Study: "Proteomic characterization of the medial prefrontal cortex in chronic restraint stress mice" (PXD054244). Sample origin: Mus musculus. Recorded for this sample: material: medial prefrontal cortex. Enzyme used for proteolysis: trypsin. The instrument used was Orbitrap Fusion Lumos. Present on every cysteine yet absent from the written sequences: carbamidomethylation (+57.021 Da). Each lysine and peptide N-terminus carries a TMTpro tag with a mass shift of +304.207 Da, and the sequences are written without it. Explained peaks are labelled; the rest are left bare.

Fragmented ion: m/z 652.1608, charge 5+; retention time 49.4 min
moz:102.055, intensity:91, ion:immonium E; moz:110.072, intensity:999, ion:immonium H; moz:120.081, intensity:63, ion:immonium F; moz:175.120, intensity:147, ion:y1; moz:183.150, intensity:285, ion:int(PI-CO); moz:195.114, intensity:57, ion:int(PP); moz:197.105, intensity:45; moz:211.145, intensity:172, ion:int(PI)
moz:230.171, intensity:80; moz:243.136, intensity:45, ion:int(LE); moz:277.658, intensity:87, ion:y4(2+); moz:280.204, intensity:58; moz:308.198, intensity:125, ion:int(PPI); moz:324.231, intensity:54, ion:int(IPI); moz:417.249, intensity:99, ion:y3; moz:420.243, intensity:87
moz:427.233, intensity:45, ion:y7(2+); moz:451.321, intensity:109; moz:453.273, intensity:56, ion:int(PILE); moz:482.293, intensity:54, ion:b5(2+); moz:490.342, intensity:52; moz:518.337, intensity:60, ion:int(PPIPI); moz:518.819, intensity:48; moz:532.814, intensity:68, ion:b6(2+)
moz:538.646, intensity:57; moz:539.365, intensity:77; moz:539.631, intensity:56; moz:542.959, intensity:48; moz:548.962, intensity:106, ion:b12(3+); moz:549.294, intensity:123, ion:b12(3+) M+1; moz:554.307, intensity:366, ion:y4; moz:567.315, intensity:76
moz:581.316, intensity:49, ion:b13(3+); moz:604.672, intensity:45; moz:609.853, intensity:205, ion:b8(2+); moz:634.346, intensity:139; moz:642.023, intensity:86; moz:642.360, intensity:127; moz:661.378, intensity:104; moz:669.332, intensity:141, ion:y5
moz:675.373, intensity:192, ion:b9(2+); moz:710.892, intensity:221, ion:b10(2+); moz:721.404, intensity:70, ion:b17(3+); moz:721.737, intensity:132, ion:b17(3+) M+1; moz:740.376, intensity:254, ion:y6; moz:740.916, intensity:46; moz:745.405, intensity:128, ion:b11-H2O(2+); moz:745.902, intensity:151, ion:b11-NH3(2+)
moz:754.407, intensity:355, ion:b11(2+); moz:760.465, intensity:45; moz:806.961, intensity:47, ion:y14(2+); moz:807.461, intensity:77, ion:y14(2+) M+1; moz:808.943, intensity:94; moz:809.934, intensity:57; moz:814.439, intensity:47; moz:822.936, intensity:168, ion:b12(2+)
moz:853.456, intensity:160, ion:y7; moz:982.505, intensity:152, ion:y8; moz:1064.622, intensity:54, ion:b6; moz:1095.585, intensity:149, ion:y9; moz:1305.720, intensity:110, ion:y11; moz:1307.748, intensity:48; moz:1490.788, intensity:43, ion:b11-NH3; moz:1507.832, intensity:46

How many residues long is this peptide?
Length: 26 residues.

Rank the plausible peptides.
RLNFQTPGMASHPPIPILELADHIER, very high, 99%

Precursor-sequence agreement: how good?
Theoretical m/z = 652.1575, thus error = +5.1 ppm.

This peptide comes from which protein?
Receptor-type tyrosine-protein phosphatase delta (Ptprd, Q64487), residues 1323 to 1348; the same sequence is also encoded elsewhere (other genes: 1).

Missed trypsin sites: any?
Missed cleavage count: 1; located after R1.

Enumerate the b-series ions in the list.
b5, b6, b8, b9, b10, b11, b12, b13 and b17.